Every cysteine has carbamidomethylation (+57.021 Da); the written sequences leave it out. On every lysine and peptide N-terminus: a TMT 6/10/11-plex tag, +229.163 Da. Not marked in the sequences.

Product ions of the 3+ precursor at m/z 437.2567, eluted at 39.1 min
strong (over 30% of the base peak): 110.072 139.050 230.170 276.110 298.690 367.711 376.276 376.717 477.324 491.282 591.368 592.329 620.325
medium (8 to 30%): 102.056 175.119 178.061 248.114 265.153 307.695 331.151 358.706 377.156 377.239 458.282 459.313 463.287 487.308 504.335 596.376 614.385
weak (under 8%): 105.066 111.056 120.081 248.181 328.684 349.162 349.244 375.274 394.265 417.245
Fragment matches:
m/z 376.276: y1 +K
m/z 504.335: y2 +Q
m/z 591.368: y3 +S
m/z 377.239: b1 +F
m/z 491.282: b2 +N
m/z 620.325: b3 +E
m/z 487.308: y2-NH3
m/z 349.244: a1
m/z 463.287: a2
m/z 592.329: a3
m/z 102.056: imm(E)
m/z 120.081: imm(F)
m/z 230.170: intact tag
Suggested sequence: FNEVSQK [very high]
Modified residues: only the fixed ones | Theoretical neutral mass: 1308.7443 Da | Mass error: +3.0 ppm | Share of listed intensity explained: 42% | Protein match: Fibrillin-1 (Fbn1, Q61554) | Species: Mus musculus | Measured neutral mass: 1308.748 Da | Residues whose order the peaks leave open: none

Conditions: The specimen is from Mus musculus. Conditions of this sample: material: skeletal muscle. For digestion, trypsin was used. Instrument | Q Exactive HF.